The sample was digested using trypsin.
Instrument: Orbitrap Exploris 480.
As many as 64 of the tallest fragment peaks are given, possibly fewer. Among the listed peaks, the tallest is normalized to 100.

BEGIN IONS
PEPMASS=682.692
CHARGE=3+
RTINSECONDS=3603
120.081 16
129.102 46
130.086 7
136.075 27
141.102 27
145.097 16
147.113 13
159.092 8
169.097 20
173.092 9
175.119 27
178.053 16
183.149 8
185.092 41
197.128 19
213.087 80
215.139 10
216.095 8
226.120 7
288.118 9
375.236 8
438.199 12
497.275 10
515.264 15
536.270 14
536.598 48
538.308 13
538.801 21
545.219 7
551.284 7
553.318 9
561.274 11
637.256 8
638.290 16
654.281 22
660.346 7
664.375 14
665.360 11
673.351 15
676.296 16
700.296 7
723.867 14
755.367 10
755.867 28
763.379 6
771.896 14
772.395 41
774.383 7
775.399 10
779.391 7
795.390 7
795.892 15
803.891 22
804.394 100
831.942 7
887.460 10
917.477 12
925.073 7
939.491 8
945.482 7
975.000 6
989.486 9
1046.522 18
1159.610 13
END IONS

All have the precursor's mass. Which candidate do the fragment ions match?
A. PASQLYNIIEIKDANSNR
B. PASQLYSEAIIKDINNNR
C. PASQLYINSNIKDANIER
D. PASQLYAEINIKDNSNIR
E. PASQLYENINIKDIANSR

The answer is A.

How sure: 99%
Peak labels:
175.119	y1
561.274	y5
676.296	y6
804.394	y7
917.477	y8
1046.522	y9
1159.610	y10
775.399	y13^2
831.942	y14^2
939.491	y16^2
975.000	y17^2
169.097	b2
497.275	b5
774.383	b7
887.460	b8
141.102	a2
136.075	imm Y